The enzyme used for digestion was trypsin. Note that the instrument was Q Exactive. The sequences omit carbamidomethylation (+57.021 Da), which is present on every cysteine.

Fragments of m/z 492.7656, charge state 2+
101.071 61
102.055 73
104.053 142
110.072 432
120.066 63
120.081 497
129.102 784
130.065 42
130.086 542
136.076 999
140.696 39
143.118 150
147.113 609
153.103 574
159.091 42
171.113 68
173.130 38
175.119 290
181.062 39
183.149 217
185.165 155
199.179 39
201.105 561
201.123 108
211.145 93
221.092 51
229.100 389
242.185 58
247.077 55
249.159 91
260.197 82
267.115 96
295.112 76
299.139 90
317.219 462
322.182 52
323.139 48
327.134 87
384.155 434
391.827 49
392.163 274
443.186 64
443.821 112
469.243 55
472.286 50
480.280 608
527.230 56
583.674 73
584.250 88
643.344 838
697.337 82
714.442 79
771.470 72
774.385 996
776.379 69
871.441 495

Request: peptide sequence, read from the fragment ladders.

The neutral mass calculated from the precursor m/z 492.7656 and charge 2+ is 983.517 Da.

The y series goes from the C-terminus, and its starting value is water plus a proton (19.018):
y1 147.113: +128.095 = K
y2 260.197: +113.084 = L/I
y3 317.219: +57.022 = G
y4 480.280: +163.061 = Y
y5 643.344: +163.064 = Y
y6 774.385: +131.041 = M
y7 871.441: +97.056 = P
Last y -> MH+ (whole peptide): 113.08 = L/I

Match = LPMYYGLK, mass (calc.) = 983.515 Da. Note that the steps do not separate L from I.

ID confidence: confident
Peak identities:
136.076,imm. Y
774.385,y6+
643.344,y5+
129.102,y1-H2O+
147.113,y1+
480.280,y4+
201.105,internal PM-CO
130.086,y1-NH3+
871.441,y7+
317.219,y3+
384.155,internal YYG
229.100,internal PM
392.163,internal PMY
183.149,a2+
143.118,internal GL-CO
104.053,imm. M
267.115,internal MY-CO
211.145,b2+
299.139,internal YY-CO
327.134,internal YY
260.197,y2+
295.112,internal MY
171.113,internal GL
242.185,y2-H2O+
322.182,y5++
221.092,internal YG